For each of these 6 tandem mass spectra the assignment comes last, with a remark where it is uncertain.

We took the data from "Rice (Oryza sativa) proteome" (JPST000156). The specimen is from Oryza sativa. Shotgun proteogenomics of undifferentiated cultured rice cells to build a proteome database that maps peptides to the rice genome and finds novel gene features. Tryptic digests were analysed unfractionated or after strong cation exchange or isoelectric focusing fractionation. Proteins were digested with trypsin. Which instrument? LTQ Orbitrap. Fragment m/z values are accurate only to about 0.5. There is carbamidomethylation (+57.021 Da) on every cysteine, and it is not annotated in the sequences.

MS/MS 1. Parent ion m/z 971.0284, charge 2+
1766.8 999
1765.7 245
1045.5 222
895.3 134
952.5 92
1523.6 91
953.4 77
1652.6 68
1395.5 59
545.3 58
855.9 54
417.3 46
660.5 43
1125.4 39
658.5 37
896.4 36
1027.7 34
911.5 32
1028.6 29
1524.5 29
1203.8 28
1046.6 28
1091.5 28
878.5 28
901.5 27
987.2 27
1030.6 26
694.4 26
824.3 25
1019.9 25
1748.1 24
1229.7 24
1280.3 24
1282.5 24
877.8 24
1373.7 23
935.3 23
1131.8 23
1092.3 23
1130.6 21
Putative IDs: not identified

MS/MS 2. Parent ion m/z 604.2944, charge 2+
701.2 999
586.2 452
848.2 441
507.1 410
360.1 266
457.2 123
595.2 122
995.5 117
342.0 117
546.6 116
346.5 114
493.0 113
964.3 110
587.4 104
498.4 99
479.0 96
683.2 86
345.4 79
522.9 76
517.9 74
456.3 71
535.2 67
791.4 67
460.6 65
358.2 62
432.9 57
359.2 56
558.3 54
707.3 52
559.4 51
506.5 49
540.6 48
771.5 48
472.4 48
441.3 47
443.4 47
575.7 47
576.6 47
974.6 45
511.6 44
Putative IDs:
#1 DPFFVPCTPK 0.85
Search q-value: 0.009
Ion assignments: 701.2 [y6], 848.2 [y7], 507.1 [b4], 360.1 [b3], 595.2 [p-H2O^2+], 995.5 [y8], 342.0 [b3-H2O], 546.6 [y9^2+], 964.3 [b8], 498.4 [y8^2+], 683.2 [y6-H2O]

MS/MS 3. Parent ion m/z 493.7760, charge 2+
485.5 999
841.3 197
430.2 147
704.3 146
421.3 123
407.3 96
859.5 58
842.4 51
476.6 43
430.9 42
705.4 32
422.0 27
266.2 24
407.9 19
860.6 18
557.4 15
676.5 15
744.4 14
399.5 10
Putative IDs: no confident match

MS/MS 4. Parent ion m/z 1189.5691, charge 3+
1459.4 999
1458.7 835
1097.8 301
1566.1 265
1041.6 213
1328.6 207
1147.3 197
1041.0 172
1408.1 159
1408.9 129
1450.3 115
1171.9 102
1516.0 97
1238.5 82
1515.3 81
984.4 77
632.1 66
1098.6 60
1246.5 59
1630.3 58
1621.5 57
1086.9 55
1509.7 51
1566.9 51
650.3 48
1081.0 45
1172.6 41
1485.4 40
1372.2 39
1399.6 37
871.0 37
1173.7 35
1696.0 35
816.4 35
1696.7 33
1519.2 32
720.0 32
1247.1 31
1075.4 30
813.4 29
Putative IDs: no peptide assigned

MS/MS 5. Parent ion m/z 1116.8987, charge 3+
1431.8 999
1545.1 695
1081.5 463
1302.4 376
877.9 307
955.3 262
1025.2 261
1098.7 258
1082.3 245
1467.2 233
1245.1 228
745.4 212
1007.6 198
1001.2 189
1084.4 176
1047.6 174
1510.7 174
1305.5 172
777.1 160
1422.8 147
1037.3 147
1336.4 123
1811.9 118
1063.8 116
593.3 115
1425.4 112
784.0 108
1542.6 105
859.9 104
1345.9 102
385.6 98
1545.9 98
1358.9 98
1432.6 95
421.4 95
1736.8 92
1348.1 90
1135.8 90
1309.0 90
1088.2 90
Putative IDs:
#1 AVSASAPAAATIAVGDKLPDATLSYFDSPDGELK 0.90
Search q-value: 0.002 | Source protein: Peroxiredoxin-2E-1, chloroplastic (PRXIIE-1, Q69TY4) | Protein's organism: Oryza sativa
Ion assignments: 1431.8 [y28^2+], 1545.1 [b32^2+], 1081.5 [b24-H2O^2+ or b24-NH3^2+], 1302.4 [b27^2+], 877.9 [y16^2+], 1467.2 [y29^2+], 1245.1 [b26^2+], 745.4 [y7], 1007.6 [y9], 1084.4 [y20^2+], 1510.7 [y30^2+], 1422.8 [y28-H2O^2+], 1542.6 [y14], 1345.9 [b28^2+], 1736.8 [y16-H2O], 1348.1 [y26^2+]

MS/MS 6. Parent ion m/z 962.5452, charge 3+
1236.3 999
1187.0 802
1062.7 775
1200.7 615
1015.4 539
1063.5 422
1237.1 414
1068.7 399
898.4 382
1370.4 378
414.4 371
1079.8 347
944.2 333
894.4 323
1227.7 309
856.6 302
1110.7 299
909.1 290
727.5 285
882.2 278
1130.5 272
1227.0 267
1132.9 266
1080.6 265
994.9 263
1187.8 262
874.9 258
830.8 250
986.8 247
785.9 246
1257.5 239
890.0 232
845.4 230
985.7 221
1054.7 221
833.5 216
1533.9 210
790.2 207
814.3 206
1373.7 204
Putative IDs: none found